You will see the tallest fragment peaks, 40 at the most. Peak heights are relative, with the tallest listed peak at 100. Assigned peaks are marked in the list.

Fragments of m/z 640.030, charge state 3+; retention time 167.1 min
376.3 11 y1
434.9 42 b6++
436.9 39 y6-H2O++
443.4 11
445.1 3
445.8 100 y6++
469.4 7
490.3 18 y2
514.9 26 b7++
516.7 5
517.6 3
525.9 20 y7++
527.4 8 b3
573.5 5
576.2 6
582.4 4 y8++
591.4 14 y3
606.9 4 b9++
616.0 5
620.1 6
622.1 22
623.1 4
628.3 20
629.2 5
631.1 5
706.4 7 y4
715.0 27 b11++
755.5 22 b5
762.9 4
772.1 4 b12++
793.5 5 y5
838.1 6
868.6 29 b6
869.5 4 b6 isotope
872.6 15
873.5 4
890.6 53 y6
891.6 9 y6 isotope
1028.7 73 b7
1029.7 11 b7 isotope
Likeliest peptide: (+229.16)-ILALDLC(+57.02)PSDTNK(+229.16)
Assignment confidence: 99%
Modifications: a TMT 6/10/11-plex tag on the N-terminus, carbamidomethylation on C7 and a TMT 6/10/11-plex tag on K13
Molecular formula: C78[13C]8H146N18[15N]2O26S
Theoretical neutral mass: 1917.0647 Da
Matched intensity: 80%
Bonds covered: 9 of 12
Source protein: Pre-mRNA-processing factor 19 (PRPF19, Q9UMS4)
Protein positions: 224-236
Observed mass: 1917.068 Da
Termini: one end was not made by the enzyme
Order taken from the database: I1-A3, L4-D5

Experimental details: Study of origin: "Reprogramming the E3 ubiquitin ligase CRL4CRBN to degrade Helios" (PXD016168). Biological source: Homo sapiens. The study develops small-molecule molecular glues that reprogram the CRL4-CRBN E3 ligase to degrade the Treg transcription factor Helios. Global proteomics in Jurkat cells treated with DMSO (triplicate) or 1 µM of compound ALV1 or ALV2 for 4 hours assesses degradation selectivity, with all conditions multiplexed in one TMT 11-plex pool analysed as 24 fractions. Recorded for this sample: run type: fraction series; strain: Jurkat; material: cells; health: T-cell acute lymphoblastic leukemia cell line; time: 4 hours; tmt channels: vehicle (DMSO) x3, ALV1 1 µM, ALV2 1 µM; fraction: 14. The digest was prepared with trypsin. Instrument and fragmentation method: Orbitrap Fusion Lumos, CID. Low-resolution MS/MS; allow 0.5 m/z on fragment masses.